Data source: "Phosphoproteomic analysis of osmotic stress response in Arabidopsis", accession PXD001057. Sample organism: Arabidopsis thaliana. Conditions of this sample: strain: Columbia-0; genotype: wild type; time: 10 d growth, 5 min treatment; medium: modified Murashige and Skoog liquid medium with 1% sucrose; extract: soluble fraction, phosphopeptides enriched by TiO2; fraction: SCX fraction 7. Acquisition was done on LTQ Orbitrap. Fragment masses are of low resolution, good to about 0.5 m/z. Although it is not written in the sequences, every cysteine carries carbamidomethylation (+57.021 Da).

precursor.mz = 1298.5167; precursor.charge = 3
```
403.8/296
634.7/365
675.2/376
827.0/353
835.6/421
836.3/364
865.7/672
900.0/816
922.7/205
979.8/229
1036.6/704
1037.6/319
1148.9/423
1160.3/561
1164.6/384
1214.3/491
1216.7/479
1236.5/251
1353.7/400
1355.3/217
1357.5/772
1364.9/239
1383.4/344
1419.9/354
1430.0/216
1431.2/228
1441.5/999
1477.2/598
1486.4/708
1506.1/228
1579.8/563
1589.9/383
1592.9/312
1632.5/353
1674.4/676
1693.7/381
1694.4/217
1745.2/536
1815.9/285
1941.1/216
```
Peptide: unidentified